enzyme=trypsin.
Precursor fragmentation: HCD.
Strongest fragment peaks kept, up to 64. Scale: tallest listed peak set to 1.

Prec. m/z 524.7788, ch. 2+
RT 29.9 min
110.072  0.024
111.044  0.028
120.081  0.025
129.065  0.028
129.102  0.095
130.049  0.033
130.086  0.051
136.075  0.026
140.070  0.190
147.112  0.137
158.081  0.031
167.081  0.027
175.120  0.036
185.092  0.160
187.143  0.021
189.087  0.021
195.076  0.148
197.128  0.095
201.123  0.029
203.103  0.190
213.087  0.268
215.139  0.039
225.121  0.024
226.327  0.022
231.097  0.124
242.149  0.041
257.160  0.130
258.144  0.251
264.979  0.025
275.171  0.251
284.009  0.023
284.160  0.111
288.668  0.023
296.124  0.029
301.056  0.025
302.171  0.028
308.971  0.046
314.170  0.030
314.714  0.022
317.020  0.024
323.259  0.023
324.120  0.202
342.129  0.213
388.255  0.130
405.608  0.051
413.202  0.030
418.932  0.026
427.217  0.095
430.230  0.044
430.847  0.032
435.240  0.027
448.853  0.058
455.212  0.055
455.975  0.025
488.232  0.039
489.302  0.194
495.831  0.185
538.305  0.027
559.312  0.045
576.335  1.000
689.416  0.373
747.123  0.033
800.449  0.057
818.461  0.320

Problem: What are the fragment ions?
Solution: 147.112 y1 +K; 275.171 y2 +Q; 388.255 y3 +I; 489.302 y4 +T; 576.335 y5 +S; 288.668 y5++; 689.416 y6 +I; 818.461 y7 +E; 231.097 b2 +ET; 129.102 y1-H2O; 130.086 y1-NH3; 257.160 y2-H2O; 258.144 y2-NH3; 559.312 y5-NH3; 800.449 y7-H2O; 213.087 b2-H2O; 342.129 b3-H2O; 455.212 b4-H2O; 203.103 a2; 187.143 int. TI-CO; 189.087 int. ST; 197.128 int. TI-H2O; 201.123 int. IS; 215.139 int. TI; 242.149 int. IQ; 284.160 int. IST-H2O; 302.171 int. IST; 430.230 int. STIQ

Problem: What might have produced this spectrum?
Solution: ETEISTIQK
ID confidence: 99%